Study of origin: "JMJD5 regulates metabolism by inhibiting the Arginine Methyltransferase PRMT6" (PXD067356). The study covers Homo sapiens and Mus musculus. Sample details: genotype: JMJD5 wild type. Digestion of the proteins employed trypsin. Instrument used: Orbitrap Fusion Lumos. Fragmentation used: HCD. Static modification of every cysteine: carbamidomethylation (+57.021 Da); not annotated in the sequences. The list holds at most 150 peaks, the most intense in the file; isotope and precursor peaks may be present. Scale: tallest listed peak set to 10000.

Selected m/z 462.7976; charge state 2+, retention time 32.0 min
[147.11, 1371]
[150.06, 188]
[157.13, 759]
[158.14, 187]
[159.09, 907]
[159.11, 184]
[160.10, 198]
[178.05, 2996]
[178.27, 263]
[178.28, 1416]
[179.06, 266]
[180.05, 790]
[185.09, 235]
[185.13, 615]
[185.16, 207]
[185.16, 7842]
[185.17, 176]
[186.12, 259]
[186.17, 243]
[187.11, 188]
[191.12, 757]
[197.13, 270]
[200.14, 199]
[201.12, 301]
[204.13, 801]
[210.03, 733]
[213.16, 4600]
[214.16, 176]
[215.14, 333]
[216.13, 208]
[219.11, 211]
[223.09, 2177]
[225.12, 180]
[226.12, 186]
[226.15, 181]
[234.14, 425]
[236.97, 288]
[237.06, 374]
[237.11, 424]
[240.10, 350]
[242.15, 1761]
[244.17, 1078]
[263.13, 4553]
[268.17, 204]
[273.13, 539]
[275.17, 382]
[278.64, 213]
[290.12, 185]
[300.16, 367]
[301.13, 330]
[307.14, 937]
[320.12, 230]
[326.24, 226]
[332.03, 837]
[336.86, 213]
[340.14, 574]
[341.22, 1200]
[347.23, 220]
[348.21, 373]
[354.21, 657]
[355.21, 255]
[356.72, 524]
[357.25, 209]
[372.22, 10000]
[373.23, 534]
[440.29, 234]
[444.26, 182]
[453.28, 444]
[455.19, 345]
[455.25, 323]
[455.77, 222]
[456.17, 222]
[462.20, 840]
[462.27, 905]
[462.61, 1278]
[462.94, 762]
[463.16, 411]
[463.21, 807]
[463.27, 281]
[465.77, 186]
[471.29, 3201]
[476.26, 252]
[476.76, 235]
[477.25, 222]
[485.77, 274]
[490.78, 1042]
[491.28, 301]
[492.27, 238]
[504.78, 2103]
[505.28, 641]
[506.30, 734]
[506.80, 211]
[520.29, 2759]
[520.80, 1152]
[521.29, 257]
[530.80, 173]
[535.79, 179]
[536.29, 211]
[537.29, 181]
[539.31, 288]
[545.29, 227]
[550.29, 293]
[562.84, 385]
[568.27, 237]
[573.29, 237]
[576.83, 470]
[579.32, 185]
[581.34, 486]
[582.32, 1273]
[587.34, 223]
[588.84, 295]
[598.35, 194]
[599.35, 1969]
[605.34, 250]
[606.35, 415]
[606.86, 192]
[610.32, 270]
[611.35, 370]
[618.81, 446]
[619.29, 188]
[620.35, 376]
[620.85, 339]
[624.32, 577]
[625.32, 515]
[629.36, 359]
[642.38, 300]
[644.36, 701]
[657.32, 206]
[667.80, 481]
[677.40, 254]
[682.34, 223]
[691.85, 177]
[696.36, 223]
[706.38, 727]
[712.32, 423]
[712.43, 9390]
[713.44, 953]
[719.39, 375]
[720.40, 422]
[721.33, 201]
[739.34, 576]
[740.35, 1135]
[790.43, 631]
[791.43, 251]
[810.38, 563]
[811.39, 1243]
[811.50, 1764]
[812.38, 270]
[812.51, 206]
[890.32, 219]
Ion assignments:
y4: 372.22
y7: 712.43
a2: 185.16
b2: 213.16
y5: 471.29
y6: 599.35
y8: 811.50
int(LQ): 242.15
y1: 147.11
y6-17: 582.32
int(VLQ): 341.22
y7 iso1: 713.44
y2: 204.13
y4-18: 354.21
y4 iso1: 373.23
y7^2+: 356.72
y3: 275.17
y7-17^2+: 348.21
int(VP): 197.13
y2-18: 186.12
a2 iso1: 186.17
int(VLQV): 440.29
b3: 326.24
y8 iso1: 812.51
int(VPA): 268.17
y2-17: 187.11
int(PAG): 226.12
b2 iso1: 214.16
Suggested sequence: IVLQVPAGK
Confidence: 99%
Lower-ranked matches: -
Molecular formula: C43H77N11O11
Precursor error: +0.3 ppm
Backbone bonds with an ion: 8 of 8
Precursor neutral mass: 923.581 Da
Stretches of unproven order: none